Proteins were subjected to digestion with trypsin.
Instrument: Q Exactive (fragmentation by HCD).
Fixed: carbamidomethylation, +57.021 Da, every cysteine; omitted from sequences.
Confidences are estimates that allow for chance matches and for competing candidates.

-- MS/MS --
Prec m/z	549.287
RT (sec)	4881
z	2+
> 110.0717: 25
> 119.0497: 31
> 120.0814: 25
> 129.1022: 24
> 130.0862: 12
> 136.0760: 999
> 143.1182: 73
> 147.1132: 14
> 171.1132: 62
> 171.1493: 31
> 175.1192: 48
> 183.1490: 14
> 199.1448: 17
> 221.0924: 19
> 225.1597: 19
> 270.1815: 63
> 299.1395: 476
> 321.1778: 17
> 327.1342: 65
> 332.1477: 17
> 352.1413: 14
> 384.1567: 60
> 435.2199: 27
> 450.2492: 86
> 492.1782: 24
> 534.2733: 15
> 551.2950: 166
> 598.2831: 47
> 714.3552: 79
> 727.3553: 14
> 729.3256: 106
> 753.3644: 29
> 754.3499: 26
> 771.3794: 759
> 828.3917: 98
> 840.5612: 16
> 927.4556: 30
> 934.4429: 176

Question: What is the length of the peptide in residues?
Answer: 10 amino acid residues.

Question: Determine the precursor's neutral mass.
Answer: A neutral mass of 1096.559 Da follows from (m/z − 1.00728) × 2.

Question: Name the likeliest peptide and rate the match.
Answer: GLVVMYNSSK
Estimated probability: 0.99
Also possible: n/a

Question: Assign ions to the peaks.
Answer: 129.1022 y1-H2O | 130.0862 y1-NH3 | 136.0760 imm. Y | 143.1182 a2 | 147.1132 y1 | 171.1132 b2 | 171.1493 VV-CO internal | 199.1448 VV internal | 270.1815 b3 | 321.1778 y3 | 435.2199 y4 | 598.2831 y5 | 729.3256 y6 | 828.3917 y7 | 927.4556 y8 | 934.4429 b9-NH3
Likely co-fragmented peptide: YYGYTGAFR [z=2] - 175.1192 y1 | 327.1342 b2 | 384.1567 b3 | 450.2492 y4 | 551.2950 y5 | 714.3552 y6 | 771.3794 y7